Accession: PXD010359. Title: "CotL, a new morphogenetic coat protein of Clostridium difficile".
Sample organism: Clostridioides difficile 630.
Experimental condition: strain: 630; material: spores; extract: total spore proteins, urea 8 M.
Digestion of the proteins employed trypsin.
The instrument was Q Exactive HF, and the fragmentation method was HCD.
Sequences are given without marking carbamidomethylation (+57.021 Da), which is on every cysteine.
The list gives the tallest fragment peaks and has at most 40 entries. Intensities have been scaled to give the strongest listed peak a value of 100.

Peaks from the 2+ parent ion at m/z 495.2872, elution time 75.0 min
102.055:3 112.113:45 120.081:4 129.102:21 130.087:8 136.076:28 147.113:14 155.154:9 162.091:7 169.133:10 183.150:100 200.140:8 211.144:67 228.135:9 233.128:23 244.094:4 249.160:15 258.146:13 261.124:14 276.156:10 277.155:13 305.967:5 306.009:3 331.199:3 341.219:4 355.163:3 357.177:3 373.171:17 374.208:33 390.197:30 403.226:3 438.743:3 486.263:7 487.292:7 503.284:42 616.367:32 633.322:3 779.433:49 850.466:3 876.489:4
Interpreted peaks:
y1 +K 147.113
y2 +E 276.156
y3 +N 390.197
y4 +L 503.284
y5 +I 616.367
y6 +Y 779.433
y7 +A 850.466
b2 +(+26.02)-LA 211.144
b3 +Y 374.208
b4 +I 487.292
y1-18 129.102
y1-17 130.087
y2-18 258.146
y3-17 373.171
a1 112.113
a2 183.150
internal-LN-28 200.140
internal-LN 228.135
internal-NE 244.094
internal-YI-28 249.160
internal-YI 277.155
internal-ILN 341.219
internal-LNE 357.177
imm. E 102.055
imm. Y 136.076
Call: (+26.02)-LAYILNEK 85%; none of these 15%
Modified residues: an acetaldehyde adduct on the N-terminus | Calculated mass: 988.5593 Da | Precursor mass error: +0.5 ppm | Explained intensity: 85% | Organism: Clostridioides difficile